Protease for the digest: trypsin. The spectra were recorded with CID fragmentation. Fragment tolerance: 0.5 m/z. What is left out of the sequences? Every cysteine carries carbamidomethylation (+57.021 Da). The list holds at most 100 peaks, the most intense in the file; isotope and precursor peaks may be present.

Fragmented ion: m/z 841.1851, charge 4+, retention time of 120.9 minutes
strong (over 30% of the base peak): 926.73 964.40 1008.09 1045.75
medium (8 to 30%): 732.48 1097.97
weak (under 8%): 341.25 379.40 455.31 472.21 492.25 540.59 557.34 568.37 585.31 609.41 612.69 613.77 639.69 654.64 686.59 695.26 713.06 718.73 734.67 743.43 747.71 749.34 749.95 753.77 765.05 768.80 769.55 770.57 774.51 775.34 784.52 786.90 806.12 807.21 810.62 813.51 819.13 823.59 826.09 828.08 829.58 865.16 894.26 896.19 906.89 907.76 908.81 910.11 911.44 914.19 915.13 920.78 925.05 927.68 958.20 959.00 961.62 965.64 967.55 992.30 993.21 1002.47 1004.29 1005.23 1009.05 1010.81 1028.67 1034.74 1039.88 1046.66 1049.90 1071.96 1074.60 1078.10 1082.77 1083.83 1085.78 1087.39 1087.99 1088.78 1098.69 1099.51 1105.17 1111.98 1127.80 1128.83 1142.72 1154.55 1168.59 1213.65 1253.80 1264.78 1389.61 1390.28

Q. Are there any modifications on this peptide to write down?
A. Yes; a heavy SILAC label on K29.

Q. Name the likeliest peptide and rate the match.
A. LNLMIPSSSHLIELYNICSHPQANIYTPK[+8.0142], high, 99%

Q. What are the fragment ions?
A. {"341.25": "b3", "585.31": "b5", "826.09": "y14++", "894.26": "y23+++", "907.76": "y15++", "926.73": "y24+++", "964.40": "y16++ or y25+++", "1008.09": "y26+++", "1028.67": "y17++", "1045.75": "y27+++", "1083.83": "y28+++", "1389.61": "y24++"}

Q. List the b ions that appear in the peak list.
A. b3 and b5.